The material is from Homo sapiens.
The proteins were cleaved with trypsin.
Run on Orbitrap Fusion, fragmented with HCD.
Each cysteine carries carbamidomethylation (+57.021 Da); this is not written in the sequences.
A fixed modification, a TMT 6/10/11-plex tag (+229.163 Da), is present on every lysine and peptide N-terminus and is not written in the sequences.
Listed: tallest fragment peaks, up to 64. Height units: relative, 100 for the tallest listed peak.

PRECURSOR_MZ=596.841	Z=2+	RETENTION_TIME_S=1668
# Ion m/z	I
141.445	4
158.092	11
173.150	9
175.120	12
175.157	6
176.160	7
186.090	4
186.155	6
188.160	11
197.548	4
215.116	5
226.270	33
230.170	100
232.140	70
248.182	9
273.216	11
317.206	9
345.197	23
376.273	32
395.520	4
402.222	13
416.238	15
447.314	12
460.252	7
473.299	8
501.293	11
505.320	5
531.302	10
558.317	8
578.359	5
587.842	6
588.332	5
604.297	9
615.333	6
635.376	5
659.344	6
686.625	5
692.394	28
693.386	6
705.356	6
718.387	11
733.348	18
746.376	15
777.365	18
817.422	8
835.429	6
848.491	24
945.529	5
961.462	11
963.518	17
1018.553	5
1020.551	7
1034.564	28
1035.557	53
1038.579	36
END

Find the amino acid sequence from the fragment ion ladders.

The neutral mass is 1191.667 Da for the 2+ precursor at m/z 596.841.

Stepping through the y ions from the C-terminus, beginning from water plus a proton (19.018):
y1 376.273: +357.255 = K(+229.16)
y2 447.314: +71.041 = A
y3 578.359: +131.045 = M
y4 635.376: +57.017 = G
y5 692.394: +57.018 = G
y 848.491: +156.097 = a gap (could be R, or G + V, in either order)
MH+ exceeds the last y ion by 344.18, corresponding to possibly D, after taking off the terminal +229.16

From a start of one proton (1.007), the b ions read from the N-terminal end:
b1 345.197: +344.190 = possibly D, after taking off the terminal +229.16
b2 402.222: +57.025 = G
b3 501.293: +99.071 = V
b4 558.317: +57.024 = G
b5 615.333: +57.016 = G
b6 746.376: +131.043 = M
b7 817.422: +71.046 = A
Delta (MH+ - H2O - last b): 357.24 = K(+229.16)

So far the sequence reads [gap 344.190]GVGGMAK, with masses in place of the unread parts.

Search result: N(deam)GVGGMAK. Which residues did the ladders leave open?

(tmt)-N(deam) weighs 344.190, for the gap of 344.190.
The peptide's calculated mass is 1191.669 Da.

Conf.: firm, 99%
Peaks accounted for: 376.273 (y1), 447.314 (y2), 578.359 (y3), 635.376 (y4), 692.394 (y5), 848.491 (y7), 345.197 (b1), 402.222 (b2), 501.293 (b3), 558.317 (b4), 615.333 (b5), 746.376 (b6), 817.422 (b7), 416.238 (y7-17^2+), 317.206 (a1), 473.299 (a3), 587.842 (p-18^2+), 588.332 (p-17^2+), 230.170 (intact tag)